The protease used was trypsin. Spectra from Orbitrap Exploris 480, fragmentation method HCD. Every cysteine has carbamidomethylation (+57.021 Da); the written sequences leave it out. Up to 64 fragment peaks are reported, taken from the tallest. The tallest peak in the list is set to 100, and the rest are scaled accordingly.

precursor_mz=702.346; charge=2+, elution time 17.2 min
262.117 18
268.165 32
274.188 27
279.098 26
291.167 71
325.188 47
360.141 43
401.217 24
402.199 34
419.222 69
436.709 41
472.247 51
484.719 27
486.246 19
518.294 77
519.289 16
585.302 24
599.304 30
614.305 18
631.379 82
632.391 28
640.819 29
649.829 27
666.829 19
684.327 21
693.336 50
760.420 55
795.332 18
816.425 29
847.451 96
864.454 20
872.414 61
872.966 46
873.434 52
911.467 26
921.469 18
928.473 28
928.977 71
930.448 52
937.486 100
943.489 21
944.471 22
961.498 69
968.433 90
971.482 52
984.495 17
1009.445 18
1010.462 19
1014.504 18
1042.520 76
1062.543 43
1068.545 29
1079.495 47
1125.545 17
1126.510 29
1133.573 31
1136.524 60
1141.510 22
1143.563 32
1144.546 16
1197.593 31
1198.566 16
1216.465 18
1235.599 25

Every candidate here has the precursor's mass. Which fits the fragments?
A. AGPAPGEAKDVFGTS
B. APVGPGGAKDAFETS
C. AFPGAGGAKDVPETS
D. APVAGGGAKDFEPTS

Option B.

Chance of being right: 99%
Ions assigned:
ion	m/z
b3	268.165
b4	325.188
b13²⁺	599.304
b14-H2O²⁺	640.819
b14²⁺	649.829
y14²⁺	666.829
parent-H2O²⁺	693.336
b11	921.469
b12	1068.545
y11	1079.495
y12	1136.524
b13	1197.593
y13	1235.599